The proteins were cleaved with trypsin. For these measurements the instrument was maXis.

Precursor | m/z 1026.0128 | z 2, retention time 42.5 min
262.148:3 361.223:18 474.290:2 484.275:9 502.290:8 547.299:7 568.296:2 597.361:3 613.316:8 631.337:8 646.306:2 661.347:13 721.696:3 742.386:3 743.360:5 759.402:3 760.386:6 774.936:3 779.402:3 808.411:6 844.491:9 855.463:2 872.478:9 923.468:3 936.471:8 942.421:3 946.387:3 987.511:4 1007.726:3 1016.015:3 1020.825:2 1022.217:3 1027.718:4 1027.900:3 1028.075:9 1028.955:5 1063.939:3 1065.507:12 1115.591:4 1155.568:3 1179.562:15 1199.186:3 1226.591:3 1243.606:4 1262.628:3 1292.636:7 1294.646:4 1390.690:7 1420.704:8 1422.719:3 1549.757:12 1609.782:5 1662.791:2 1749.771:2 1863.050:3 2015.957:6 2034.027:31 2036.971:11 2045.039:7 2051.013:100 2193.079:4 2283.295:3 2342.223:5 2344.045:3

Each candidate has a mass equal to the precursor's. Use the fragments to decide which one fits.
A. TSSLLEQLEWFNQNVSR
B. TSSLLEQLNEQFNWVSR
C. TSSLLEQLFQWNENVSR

Result: B, TSSLLEQLNEQFNWVSR.

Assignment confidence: 0.99
Assigned peaks: y2 262.148 | y3 361.223 | b5-18 484.275 | b5 502.290 | y4 547.299 | b6-18 613.316 | b6 631.337 | y5 661.347 | b7 759.402 | y6 808.411 | b8 872.478 | y15-17^2 923.468 | y7 936.471 | y8 1065.507 | y9 1179.562 | b11-17 1226.591 | b11 1243.606 | y10 1292.636 | b12 1390.690 | y11 1420.704 | y12 1549.757 | y13 1662.791